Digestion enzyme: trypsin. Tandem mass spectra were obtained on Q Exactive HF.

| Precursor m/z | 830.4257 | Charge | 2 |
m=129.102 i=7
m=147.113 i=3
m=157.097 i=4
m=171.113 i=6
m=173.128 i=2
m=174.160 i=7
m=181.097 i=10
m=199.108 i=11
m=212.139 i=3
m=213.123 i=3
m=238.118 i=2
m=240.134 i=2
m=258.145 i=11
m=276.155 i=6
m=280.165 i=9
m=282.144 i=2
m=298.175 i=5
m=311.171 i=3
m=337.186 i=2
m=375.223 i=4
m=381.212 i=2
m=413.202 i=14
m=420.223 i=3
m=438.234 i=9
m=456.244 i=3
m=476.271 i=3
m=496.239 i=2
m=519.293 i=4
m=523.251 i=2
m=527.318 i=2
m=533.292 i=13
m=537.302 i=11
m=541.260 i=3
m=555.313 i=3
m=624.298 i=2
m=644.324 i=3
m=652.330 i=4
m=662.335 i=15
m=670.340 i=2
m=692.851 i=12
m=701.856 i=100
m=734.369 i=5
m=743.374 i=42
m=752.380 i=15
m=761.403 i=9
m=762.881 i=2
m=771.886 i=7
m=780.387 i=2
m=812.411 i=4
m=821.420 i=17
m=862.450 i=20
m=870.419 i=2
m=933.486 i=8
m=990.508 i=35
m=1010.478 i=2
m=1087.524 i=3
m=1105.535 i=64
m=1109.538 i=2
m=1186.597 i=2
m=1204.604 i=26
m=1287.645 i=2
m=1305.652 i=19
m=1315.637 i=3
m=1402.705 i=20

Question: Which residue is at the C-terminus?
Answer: K, lysine.

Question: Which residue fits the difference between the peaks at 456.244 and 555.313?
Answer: Here the gap is 99.069, a match for valine (V) with its residue mass of 99.068.

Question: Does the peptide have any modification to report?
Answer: The answer is no.

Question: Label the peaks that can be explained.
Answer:
129.102,a(2)
147.113,y(1)
157.097,b(2)
171.113,internal TP-CO
181.097,internal TP-H2O
199.108,internal TP
240.134,b(3)-H2O
258.145,b(3)
276.155,y(2)
280.165,internal PTV-H2O
298.175,internal PTV
337.186,b(4)-H2O
375.223,y(3)
413.202,internal PTVD
438.234,b(5)-H2O
456.244,b(5)
476.271,y(4)
527.318,a(6)
533.292,y(5)
537.302,b(6)-H2O
541.260,internal PTVDGA
555.313,b(6)
644.324,y(6)-H2O
652.330,b(7)-H2O
662.335,y(6)
670.340,b(7)
692.851,y(14)-H2O++
701.856,y(14)++
743.374,y(15)-H2O++
752.380,y(15)++
761.403,y(7)
771.886,y(16)-H2O++
780.387,b(9)-H2O
821.420,prec-H2O++
862.450,y(8)
933.486,y(9)
990.508,y(10)
1087.524,y(11)-H2O
1105.535,y(11)
1109.538,b(12)-H2O
1186.597,y(12)-H2O
1204.604,y(12)
1287.645,y(13)-H2O
1305.652,y(13)
1402.705,y(14)

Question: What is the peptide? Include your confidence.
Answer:
1) VGTPTVDGATVEGTVEK 99%

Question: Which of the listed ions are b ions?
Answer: b2, b3, b5, b6 and b7.

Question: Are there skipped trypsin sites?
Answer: The peptide contains none.

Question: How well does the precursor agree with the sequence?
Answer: Expected m/z 830.4254; deviation +0.3 ppm.